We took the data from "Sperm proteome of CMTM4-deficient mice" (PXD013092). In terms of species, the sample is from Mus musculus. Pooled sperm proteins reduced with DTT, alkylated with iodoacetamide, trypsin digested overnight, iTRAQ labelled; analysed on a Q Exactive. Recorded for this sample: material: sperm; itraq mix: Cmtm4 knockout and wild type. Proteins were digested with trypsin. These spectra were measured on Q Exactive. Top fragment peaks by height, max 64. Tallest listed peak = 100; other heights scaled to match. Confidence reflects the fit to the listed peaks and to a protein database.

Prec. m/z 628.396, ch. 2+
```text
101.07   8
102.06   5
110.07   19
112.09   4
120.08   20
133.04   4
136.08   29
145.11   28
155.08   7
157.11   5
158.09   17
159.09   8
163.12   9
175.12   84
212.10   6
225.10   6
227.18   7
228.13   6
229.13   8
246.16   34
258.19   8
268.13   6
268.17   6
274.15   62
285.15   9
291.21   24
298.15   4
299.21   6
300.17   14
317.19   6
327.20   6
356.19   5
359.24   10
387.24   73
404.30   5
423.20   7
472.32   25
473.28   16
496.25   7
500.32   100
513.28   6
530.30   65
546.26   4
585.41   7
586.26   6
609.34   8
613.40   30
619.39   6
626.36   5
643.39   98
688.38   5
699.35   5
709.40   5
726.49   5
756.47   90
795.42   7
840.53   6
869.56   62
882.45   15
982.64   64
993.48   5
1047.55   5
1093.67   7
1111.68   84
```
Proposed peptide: [iTRAQ4plex]-ELLIIGGVAAR (secure)
PTMs: an iTRAQ 4-plex tag on the N-terminus | Calculated monoisotopic mass: 1254.7782 Da | Intensity explained: 73% | Protein match: ATP-dependent RNA helicase DDX1 (Ddx1, Q91VR5) | Position in protein: 320-330 | Species: Mus musculus | Precursor neutral mass: 1254.777 Da | Residues whose order the peaks leave open: none
Identified fragments: b3 = 500.32 | y7 = 643.39 | y8 = 756.47 | y1 = 175.12 | b2 = 387.24 | y6 = 530.30 | y10 = 982.64 | b1 = 274.15 | y9 = 869.56 | y2 = 246.16 | b4 = 613.40 | tag ion = 145.11 | a3 = 472.32 | y1-NH3 = 158.09 | y5 = 473.28 | y3-NH3 = 300.17 | a2 = 359.24 | internal GGVA = 285.15 | y2-NH3 = 229.13 | internal LL = 227.18 | a4 = 585.41 | internal IGG = 228.13 | y6-NH3 = 513.28 | p-H2O(2+) = 619.39 | internal IGGV = 327.20 | y3 = 317.19 | b7 = 840.53 | b5 = 726.49 | y7-NH3 = 626.36 | y1-H2O = 157.11 | imm. E = 102.06 | imm. R-NH3 = 112.09